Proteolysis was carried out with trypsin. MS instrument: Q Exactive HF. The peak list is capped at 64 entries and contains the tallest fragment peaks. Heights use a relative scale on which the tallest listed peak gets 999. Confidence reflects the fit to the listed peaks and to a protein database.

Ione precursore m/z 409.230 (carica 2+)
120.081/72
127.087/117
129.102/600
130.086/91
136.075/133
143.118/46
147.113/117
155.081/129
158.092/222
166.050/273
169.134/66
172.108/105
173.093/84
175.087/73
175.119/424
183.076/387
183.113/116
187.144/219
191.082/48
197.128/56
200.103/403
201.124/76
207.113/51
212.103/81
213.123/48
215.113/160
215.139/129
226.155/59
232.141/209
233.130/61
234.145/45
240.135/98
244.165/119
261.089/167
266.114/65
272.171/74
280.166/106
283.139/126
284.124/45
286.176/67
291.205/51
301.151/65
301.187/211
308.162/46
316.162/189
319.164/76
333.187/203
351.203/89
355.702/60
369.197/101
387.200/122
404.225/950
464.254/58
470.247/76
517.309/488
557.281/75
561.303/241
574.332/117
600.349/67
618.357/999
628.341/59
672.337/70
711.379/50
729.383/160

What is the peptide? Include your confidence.
AQTIATGR [99%]

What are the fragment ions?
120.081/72 [unassigned]
127.087/117 [unassigned]
129.102/600 [unassigned]
130.086/91 [unassigned]
136.075/133 [unassigned]
143.118/46 [unassigned]
147.113/117 [unassigned]
155.081/129 [int. AT-H2O]
158.092/222 [y(1)-NH3]
166.050/273 [unassigned]
169.134/66 [unassigned]
172.108/105 [a(2)]
173.093/84 [int. AT]
175.087/73 [unassigned]
175.119/424 [y(1)]
183.076/387 [b(2)-NH3]
183.113/116 [unassigned]
187.144/219 [int. TI-CO]
191.082/48 [unassigned]
197.128/56 [int. TI-H2O]
200.103/403 [b(2)]
201.124/76 [unassigned]
207.113/51 [unassigned]
212.103/81 [unassigned]
213.123/48 [unassigned]
215.113/160 [y(2)-NH3]
215.139/129 [int. TI]
226.155/59 [unassigned]
232.141/209 [y(2)]
233.130/61 [unassigned]
234.145/45 [unassigned]
240.135/98 [unassigned]
244.165/119 [unassigned]
261.089/167 [unassigned]
266.114/65 [unassigned]
272.171/74 [unassigned]
280.166/106 [unassigned]
283.139/126 [b(3)-H2O]
284.124/45 [b(3)-NH3]
286.176/67 [int. TIA]
291.205/51 [unassigned]
301.151/65 [b(3)]
301.187/211 [unassigned]
308.162/46 [unassigned]
316.162/189 [y(3)-NH3]
319.164/76 [unassigned]
333.187/203 [y(3)]
351.203/89 [unassigned]
355.702/60 [unassigned]
369.197/101 [unassigned]
387.200/122 [y(4)-NH3]
404.225/950 [y(4)]
464.254/58 [unassigned]
470.247/76 [unassigned]
517.309/488 [y(5)]
557.281/75 [unassigned]
561.303/241 [unassigned]
574.332/117 [unassigned]
600.349/67 [y(6)-H2O]
618.357/999 [y(6)]
628.341/59 [unassigned]
672.337/70 [unassigned]
711.379/50 [unassigned]
729.383/160 [y(7)-NH3]
Apparently also in the isolation window: KEPYGPK, 2+, precursor 409.72. Ions: y(1) (147.113) | y(2) (244.165) | y(3) (301.187) | y(4) (464.254) | y(5) (561.303) | b(6) (672.337)